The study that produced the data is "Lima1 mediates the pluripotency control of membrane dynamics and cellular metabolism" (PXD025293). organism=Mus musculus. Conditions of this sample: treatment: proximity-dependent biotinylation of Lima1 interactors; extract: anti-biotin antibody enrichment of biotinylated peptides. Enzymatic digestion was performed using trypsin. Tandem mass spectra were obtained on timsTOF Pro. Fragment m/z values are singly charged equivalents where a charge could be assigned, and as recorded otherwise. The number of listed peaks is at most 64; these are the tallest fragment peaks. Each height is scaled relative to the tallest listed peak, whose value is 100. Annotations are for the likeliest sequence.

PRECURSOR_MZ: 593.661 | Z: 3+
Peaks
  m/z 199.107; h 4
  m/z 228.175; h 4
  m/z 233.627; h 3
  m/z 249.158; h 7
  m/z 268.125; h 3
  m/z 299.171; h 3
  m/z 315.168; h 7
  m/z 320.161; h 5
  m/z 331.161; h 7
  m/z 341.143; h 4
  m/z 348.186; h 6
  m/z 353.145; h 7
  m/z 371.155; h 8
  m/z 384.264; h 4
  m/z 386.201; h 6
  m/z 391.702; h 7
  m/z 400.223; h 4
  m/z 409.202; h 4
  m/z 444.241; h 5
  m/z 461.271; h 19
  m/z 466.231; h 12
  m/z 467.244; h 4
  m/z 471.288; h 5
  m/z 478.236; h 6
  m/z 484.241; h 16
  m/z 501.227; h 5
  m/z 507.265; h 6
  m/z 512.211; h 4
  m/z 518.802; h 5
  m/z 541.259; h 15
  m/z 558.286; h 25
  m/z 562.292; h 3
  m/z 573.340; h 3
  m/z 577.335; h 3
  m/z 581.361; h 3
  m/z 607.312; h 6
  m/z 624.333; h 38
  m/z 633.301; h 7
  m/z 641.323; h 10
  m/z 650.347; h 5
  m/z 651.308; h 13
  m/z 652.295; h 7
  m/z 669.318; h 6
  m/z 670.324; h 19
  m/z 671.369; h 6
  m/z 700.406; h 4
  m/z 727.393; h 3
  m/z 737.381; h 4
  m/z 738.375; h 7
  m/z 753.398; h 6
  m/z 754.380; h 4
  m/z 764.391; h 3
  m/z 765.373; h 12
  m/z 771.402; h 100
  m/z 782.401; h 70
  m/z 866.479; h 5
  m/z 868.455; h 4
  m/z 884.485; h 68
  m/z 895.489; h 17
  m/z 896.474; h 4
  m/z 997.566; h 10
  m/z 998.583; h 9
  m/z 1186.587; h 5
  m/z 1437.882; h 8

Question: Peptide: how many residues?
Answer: Number of residues: 16.

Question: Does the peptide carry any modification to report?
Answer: No.

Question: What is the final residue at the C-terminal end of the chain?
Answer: K, lysine.

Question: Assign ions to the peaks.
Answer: 348.19 [y3+ +NSK]; 461.27 [y4+ +L]; 624.33 [y5+ +Y]; 771.40 [y6+ +F]; 386.20 [y6++]; 884.49 [y7+ +L]; 997.57 [y8+ +L]; 371.16 [b4+]; 484.24 [b5+ +L]; 541.26 [b6+ +G]; 669.32 [b7+ +Q]; 782.40 [b8+ +L]; 895.49 [b9+ +L]; 331.16 [y3-NH3+]; 444.24 [y4-NH3+]; 607.31 [y5-NH3+]; 753.40 [y6-H2O+]; 754.38 [y6-NH3+]; 866.48 [y7-H2O+]; 353.15 [b4-H2O+]; 466.23 [b5-H2O+]; 651.31 [b7-H2O+]; 652.30 [b7-NH3+]; 764.39 [b8-H2O+]; 765.37 [b8-NH3+]; 641.32 [a7+]; 299.17 [int. LGQ]; 315.17 [int. LNS]

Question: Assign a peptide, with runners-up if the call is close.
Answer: PADSLGQLLLFYLNSK
Est. probability: 99%
Close rivals: none close

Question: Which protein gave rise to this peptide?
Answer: B-TFIID TATA-box binding protein associated factor 1 (Btaf1, E9QAE3), residues 705 to 720.

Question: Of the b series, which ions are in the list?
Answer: b4, b5, b6, b7, b8 and b9.

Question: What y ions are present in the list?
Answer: y3, y4, y5, y6, y7 and y8.